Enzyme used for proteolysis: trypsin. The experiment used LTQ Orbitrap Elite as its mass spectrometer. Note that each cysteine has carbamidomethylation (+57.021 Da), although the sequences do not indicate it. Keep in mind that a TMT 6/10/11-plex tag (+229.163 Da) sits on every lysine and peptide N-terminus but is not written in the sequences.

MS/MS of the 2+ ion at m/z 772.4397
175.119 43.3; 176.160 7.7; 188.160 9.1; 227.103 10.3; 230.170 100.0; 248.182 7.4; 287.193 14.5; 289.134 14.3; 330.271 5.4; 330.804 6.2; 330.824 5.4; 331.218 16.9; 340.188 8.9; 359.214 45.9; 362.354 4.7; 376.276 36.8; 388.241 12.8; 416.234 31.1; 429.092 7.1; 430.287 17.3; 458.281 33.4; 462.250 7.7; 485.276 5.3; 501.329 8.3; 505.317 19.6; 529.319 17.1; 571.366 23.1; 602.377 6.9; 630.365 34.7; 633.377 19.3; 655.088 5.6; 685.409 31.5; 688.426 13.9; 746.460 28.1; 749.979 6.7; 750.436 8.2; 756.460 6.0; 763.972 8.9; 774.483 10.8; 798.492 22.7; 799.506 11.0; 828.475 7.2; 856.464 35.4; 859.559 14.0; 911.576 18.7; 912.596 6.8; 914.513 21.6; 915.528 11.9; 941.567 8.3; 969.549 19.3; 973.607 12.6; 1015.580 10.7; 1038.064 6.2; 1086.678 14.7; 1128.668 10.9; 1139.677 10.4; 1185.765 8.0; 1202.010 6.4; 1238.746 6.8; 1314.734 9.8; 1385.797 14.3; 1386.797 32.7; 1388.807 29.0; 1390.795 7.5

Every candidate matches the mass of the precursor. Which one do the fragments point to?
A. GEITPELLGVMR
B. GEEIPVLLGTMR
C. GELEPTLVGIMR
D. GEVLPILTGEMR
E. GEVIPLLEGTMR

A; GEITPELLGVMR.

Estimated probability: 99%
What each peak is: 175.119 y1 | 230.170 whole tag | 287.193 b1 | 289.134 y2-NH3 | 340.188 internal PEL | 388.241 a2 | 416.234 b2 | 462.250 y4 | 501.329 a3 | 529.319 b3 | 630.365 b4 | 688.426 y6 | 856.464 b6 | 914.513 y8 | 969.549 b7